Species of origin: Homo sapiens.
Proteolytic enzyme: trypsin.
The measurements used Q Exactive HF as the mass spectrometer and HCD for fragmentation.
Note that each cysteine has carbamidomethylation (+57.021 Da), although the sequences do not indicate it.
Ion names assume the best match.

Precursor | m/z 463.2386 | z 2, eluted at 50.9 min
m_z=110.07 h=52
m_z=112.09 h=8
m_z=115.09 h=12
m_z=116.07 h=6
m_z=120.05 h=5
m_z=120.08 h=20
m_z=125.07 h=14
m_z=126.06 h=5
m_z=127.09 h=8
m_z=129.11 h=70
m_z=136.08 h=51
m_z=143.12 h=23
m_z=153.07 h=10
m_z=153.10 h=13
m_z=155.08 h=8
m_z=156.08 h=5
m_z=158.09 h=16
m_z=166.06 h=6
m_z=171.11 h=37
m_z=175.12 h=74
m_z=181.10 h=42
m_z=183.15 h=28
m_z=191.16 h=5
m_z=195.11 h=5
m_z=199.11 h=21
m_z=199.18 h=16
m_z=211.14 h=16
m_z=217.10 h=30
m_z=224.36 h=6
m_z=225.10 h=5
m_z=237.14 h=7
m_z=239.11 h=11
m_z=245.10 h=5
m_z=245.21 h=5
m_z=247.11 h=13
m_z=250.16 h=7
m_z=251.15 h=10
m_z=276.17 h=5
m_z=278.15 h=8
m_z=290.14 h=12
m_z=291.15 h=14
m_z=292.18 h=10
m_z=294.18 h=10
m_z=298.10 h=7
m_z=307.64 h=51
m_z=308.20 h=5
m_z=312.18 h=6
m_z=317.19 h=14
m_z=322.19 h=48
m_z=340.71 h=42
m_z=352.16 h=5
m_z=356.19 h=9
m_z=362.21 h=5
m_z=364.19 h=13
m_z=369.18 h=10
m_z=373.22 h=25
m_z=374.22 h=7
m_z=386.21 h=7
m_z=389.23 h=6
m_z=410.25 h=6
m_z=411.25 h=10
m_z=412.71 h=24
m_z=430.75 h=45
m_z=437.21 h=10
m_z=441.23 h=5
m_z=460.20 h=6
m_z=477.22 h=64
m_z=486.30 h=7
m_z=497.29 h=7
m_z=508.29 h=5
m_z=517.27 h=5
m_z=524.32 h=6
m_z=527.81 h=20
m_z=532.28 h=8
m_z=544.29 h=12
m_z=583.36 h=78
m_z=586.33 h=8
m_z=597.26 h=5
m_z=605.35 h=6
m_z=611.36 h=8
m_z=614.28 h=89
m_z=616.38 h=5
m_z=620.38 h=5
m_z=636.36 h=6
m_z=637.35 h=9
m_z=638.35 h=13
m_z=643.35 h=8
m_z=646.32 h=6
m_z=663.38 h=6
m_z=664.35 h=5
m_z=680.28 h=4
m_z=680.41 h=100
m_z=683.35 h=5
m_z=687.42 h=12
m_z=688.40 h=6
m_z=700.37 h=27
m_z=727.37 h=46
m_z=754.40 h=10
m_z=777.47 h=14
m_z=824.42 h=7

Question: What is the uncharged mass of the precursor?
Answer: 924.463 Da, obtained as 2 × (m/z − 1.00728).

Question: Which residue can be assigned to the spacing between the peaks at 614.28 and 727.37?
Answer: The difference is 113.09, which corresponds to leucine or isoleucine (L/I), residue mass 113.08.

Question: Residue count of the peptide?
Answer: Its length is 8 residues.

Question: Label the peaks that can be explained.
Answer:
H immonium	110.07
R-NH3 immonium	112.09
y1-NH3+	158.09
a2+	171.11
y1+	175.12
b2-H2O+	181.10
b2+	199.11
y4++	239.11
b3-H2O+	294.18
y5++	307.64
y3+	317.19
y6++	364.19
y7++	412.71
y4-NH3+	460.20
y4+	477.22
y5-NH3+	597.26
y5+	614.28
y6+	727.37
y7+	824.42

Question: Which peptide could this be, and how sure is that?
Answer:
- TPLHCAAR: 99%